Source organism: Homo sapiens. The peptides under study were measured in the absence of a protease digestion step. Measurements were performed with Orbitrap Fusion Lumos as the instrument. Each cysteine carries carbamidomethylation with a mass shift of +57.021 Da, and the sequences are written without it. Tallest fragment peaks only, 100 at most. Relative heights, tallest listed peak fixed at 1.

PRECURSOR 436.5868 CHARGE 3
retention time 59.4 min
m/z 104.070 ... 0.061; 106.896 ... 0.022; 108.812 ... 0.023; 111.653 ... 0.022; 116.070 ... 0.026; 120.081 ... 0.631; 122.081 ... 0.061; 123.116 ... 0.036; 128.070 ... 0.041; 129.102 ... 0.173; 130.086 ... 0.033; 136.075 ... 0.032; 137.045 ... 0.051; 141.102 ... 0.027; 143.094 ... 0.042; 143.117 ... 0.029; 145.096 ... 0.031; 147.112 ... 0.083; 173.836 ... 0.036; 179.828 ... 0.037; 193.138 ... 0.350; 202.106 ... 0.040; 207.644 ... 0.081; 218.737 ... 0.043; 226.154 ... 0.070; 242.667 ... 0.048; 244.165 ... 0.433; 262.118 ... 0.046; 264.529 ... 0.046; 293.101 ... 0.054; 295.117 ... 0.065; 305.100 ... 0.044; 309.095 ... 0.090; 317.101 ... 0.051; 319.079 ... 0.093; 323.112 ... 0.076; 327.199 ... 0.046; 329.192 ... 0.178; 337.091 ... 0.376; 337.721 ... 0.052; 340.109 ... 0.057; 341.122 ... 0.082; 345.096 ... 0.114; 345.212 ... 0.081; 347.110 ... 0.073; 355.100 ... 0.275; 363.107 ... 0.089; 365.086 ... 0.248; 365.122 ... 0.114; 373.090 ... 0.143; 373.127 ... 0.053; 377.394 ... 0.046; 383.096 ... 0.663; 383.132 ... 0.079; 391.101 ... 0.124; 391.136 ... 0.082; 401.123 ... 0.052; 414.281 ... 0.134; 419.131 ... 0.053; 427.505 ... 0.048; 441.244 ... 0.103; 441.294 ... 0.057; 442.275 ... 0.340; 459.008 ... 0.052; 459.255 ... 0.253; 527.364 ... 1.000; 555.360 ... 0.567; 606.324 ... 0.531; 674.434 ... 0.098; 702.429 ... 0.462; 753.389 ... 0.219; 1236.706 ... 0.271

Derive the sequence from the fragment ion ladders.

The precursor has m/z 436.5868 and charge 3+, which gives a neutral mass of 1306.739 Da.

Reading from the C-terminal end, the y series starts at water plus a proton (19.018):
y1 147.112: +128.094 = K
y2 244.165: +97.053 = P
y3 345.212: +101.047 = T
y4 459.255: +114.043 = N
y5 606.324: +147.069 = F
y6 753.389: +147.065 = F
y ion 1236.706: +483.317 = unidentified residues
Final y -> MH+: 71.04 = A

The b ions, taken from the N-terminus, build up from a proton (1.007):
b ion 329.192: +328.185 = unidentified residues
b ion 442.275: +113.083 = L/I
b ion 555.360: +113.085 = L/I
b ion 702.429: +147.069 = F

Given the precursor mass, the b ion at 329.192 and the y ion at 1236.706 break bonds that are 257.14 apart: perhaps E + K, or R + T (order unknown)

From these steps alone: A<257.14>LLFFNTPK. L = Leu or Ile.

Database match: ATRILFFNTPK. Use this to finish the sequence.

257.14 Da is TR, whose residues add up to 257.149.
Total: 1306.740 Da calculated, 1306.739 Da from the precursor.

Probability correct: 99%
Fragment annotation:
527.364 → a5
120.081 → immonium F
555.360 → b5
606.324 → y5
702.429 → b6
244.165 → y2
442.275 → b4
1236.706 → y10
459.255 → y4
753.389 → y6
329.192 → b3
129.102 → y1-H2O
414.281 → a4
441.244 → y4-H2O
674.434 → a6
147.112 → y1
345.212 → y3
226.154 → y2-H2O
327.199 → y3-H2O
262.118 → internal-FN
130.086 → y1-NH3
145.096 → a2